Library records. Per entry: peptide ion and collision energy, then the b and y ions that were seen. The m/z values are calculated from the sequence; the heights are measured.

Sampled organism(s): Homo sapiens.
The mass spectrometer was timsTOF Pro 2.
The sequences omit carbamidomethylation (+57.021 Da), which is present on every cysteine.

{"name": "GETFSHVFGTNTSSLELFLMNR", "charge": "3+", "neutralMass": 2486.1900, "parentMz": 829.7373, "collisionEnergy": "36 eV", "peaks": [[379.677,0.79,"b7++"],[420.202,0.13,"y3"],[533.286,0.35,"y4"],[639.791,0.33,"b12++"],[680.355,0.41,"y5"],[683.307,0.35,"b13++"],[726.823,0.33,"b14++"],[758.347,0.27,"b7"],[783.365,0.47,"b15++"],[793.439,0.28,"y6"],[847.886,1.00,"b16++"],[904.429,0.29,"b17++"],[905.415,0.26,"b8"],[922.482,0.30,"y7"],[962.437,0.45,"b9"],[983.496,0.33,"y17++"],[1035.566,0.72,"y8"],[1122.598,0.15,"y9"],[1278.575,0.36,"b12"],[1310.677,0.14,"y11"],[1565.723,0.26,"b15"]]}

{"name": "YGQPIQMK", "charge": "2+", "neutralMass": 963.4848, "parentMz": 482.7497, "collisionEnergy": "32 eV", "peaks": [[349.151,0.41,"b3"],[406.212,0.50,"y3"],[519.296,0.46,"y4"],[616.349,1.00,"y5"],[801.429,0.20,"y7"]]}

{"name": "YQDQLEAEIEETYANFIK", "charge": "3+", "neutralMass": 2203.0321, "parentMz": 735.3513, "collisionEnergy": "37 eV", "peaks": [[521.308,0.63,"y4"],[535.215,0.51,"b4"],[592.345,1.00,"y5"],[755.409,0.33,"y6"],[777.341,0.82,"b6"],[848.378,0.92,"b7"],[856.456,0.53,"y7"],[977.421,0.24,"b8"],[985.499,0.58,"y8"],[1090.505,0.54,"b9"],[1114.542,0.25,"y9"]]}

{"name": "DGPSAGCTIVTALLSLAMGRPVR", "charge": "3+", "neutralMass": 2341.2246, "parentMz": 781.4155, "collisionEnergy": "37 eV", "peaks": [[371.240,0.90,"y3"],[485.199,0.77,"b6"],[849.508,0.72,"y16++"],[859.361,0.30,"b9"],[929.524,0.84,"y17++"],[958.034,0.84,"y18++"],[993.553,0.39,"y19++"],[1037.069,1.00,"y20++"]]}

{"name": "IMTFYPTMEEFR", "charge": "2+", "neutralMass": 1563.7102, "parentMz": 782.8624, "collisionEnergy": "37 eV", "peaks": [[245.132,0.54,"b2"],[346.180,0.43,"b3"],[451.230,0.46,"y3"],[493.248,0.56,"b4"],[580.273,0.58,"y4"],[656.311,0.68,"b5"],[812.361,0.45,"y6"],[909.413,1.00,"y7"],[985.452,0.22,"b8"],[1072.477,0.66,"y8"],[1219.545,0.10,"y9"],[1320.593,0.19,"y10"]]}

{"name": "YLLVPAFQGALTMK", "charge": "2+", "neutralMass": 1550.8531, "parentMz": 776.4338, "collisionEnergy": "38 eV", "peaks": [[277.155,0.88,"b2"],[278.153,0.28,"y2"],[379.201,0.53,"y3"],[390.239,1.00,"b3"],[489.307,0.45,"b4"],[492.285,0.57,"y4"],[620.344,0.29,"y6"],[748.402,0.28,"y7"],[895.471,0.28,"y8"],[966.508,0.49,"y9"],[1063.560,0.43,"y10"],[1162.629,0.38,"y11"],[1275.713,0.26,"y12"]]}

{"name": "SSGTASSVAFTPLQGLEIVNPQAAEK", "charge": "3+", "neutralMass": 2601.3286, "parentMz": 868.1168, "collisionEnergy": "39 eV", "peaks": [[333.140,0.41,"b4"],[347.193,0.63,"y3"],[404.178,0.63,"b5"],[418.230,0.45,"y4"],[485.272,0.82,"y9++"],[491.210,0.51,"b6"],[578.242,0.51,"b7"],[643.341,0.85,"y6"],[677.310,0.66,"b8"],[698.875,0.72,"y13++"],[748.347,0.62,"b9"],[757.384,0.56,"y7"],[803.944,0.44,"y15++"],[854.467,0.45,"y16++"],[856.452,0.60,"y8"],[895.416,1.00,"b10"],[928.002,0.47,"y17++"],[963.520,0.37,"y18++"],[969.536,0.12,"y9"],[996.463,0.57,"b11"],[1056.570,0.25,"y20++"],[1098.579,0.46,"y10"],[1206.600,0.43,"b13"],[1211.663,0.56,"y11"],[1268.684,0.60,"y12"],[1334.659,0.09,"b14"],[1391.680,0.35,"b15"],[1396.743,0.22,"y13"],[1633.807,0.30,"b17"]]}

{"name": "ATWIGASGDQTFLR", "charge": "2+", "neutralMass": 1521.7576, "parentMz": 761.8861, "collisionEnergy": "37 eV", "peaks": [[359.171,0.85,"b3"],[472.255,1.00,"b4"],[664.378,0.44,"y5"],[687.346,0.59,"b7"],[836.426,0.93,"y7"],[923.458,0.49,"y8"],[994.495,0.97,"y9"],[1051.517,0.87,"y10"],[1164.601,0.33,"y11"],[1350.680,0.51,"y12"]]}

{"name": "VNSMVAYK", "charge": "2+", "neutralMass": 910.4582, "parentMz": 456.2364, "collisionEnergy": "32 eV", "peaks": [[310.176,0.98,"y2"],[381.213,0.76,"y3"],[432.191,0.52,"b4"],[480.282,1.00,"y4"],[531.260,0.71,"b5"],[611.322,0.34,"y5"],[698.354,0.49,"y6"],[812.397,0.82,"y7"]]}

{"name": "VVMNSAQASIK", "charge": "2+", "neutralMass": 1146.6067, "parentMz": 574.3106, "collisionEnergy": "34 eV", "peaks": [[347.229,0.67,"y3"],[546.325,0.71,"y5"],[617.362,0.37,"y6"],[704.394,1.00,"y7"],[801.392,0.10,"b8"],[818.437,0.99,"y8"],[888.424,0.48,"b9"],[949.477,0.36,"y9"],[1048.546,0.39,"y10"]]}

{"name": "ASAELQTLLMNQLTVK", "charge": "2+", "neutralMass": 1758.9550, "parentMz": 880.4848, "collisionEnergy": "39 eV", "peaks": [[246.181,0.55,"y2"],[347.229,1.00,"y3"],[359.156,0.89,"b4"],[460.313,0.70,"y4"],[472.240,0.45,"b5"],[600.299,0.12,"b6"],[701.346,0.45,"b7"],[702.414,0.73,"y6"],[814.430,0.37,"b8"],[833.455,0.58,"y7"],[946.539,0.73,"y8"],[1059.623,0.30,"y9"],[1160.671,0.26,"y10"],[1288.729,0.69,"y11"],[1401.813,0.14,"y12"]]}

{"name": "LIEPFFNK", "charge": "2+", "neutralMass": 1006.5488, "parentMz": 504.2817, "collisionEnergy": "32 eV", "peaks": [[227.175,0.61,"b2"],[261.156,0.20,"y2"],[356.218,0.80,"b3"],[408.224,0.84,"y3"],[555.293,0.71,"y4"],[652.345,0.41,"y5"],[781.388,1.00,"y6"],[894.472,0.26,"y7"]]}

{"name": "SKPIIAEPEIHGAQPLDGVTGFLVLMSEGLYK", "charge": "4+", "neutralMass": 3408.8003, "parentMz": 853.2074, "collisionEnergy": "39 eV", "peaks": [[426.271,0.76,"b4"],[480.282,0.42,"y4"],[576.820,0.71,"y10++"],[609.324,0.77,"y5"],[696.356,0.62,"y6"],[736.399,0.53,"b14++"],[739.435,0.36,"b7"],[827.397,0.76,"y7"],[841.467,0.81,"b16++"],[927.491,0.91,"b18++"],[940.481,0.63,"y8"],[977.026,0.67,"b19++"],[1056.060,0.76,"b21++"],[1129.594,0.63,"b22++"],[1152.633,0.26,"y10"],[1186.136,0.24,"b23++"],[1471.790,1.00,"b14"]]}